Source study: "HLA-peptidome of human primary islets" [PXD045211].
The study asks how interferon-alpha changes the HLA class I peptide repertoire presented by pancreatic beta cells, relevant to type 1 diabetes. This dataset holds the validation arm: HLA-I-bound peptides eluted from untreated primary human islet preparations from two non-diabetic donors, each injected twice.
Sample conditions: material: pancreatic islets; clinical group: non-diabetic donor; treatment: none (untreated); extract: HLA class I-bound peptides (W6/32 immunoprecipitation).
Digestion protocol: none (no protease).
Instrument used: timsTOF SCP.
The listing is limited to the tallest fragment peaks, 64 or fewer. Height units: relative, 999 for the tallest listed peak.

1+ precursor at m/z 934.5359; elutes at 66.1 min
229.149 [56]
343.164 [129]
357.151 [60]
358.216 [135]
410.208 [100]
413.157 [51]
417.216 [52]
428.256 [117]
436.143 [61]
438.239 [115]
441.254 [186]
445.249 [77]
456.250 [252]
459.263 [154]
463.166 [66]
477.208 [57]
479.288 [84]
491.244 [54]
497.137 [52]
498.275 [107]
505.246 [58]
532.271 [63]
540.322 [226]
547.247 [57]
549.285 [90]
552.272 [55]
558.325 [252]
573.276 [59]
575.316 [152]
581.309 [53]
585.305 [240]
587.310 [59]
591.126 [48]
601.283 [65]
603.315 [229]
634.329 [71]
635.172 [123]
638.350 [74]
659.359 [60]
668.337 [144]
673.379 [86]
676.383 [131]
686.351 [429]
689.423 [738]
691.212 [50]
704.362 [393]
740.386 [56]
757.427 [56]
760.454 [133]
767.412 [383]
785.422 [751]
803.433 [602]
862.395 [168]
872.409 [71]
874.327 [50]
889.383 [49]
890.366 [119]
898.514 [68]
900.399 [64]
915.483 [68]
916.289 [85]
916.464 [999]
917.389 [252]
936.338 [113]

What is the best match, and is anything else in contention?
SSAPIFTVI
Confidence: confident

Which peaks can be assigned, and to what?
479.288: y(4), 689.423: y(6), 760.454: y(7), 343.164: b(4), 456.250: b(5), 603.315: b(6), 704.362: b(7), 803.433: b(8), 438.239: b(5)-H2O, 585.305: b(6)-H2O, 686.351: b(7)-H2O, 785.422: b(8)-H2O, 428.256: a(5), 575.316: a(6), 358.216: int. PIF, 459.263: int. PIFT, 558.325: int. PIFTV

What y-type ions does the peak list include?
y4, y6 and y7.

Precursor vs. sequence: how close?
Expected m/z 934.5244; deviation +12.3 ppm.

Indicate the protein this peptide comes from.
Solute carrier family 35 member E2B (SLC35E2B, P0CK96), residues 177 to 185; number of other genes with the same peptide: 1.